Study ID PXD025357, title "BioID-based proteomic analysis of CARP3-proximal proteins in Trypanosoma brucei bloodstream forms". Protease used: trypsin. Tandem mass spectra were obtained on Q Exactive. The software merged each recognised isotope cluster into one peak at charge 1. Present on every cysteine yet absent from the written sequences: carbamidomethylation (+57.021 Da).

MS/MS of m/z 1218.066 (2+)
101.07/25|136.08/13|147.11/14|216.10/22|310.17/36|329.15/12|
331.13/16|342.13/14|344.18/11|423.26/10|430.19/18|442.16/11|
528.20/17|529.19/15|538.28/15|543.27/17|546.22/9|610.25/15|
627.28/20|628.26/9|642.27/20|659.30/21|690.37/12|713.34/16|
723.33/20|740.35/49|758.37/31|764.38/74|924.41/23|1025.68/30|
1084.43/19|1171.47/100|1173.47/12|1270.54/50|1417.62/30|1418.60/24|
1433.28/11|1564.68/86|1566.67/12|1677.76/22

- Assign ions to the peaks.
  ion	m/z
y1 +K	147.11
y2 +Y	310.17
y3 +I	423.26
y4 +D	538.28
y6 +PE	764.38
y7 +C	924.41
y8 +C	1084.43
y9 +S	1171.47
y10 +V	1270.54
y11 +F	1417.62
y12 +F	1564.68
y13 +I	1677.76
b6	659.30
b7 +V	758.37
b6-NH3	642.27
b7-H2O	740.35
int SQ	216.10
int NDV	329.15
int TND	331.13
int PED	342.13
int TNDV	430.19
imm. Q	101.07
imm. Y	136.08

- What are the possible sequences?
  #1 ISQTNDVIFFVSCCPEDIYK | 0.99

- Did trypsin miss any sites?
  It has none.

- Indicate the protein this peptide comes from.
  Diacylglycerol kinase (Tb08.5H5.570, Q57UI6), residues 467 to 486.

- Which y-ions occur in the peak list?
  y1, y2, y3, y4, y6, y7, y8, y9, y10, y11, y12 and y13.

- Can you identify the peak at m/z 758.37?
  m/z 758.37 is due to b7, that is, the first 7 residues (ISQTNDV), charge 1+.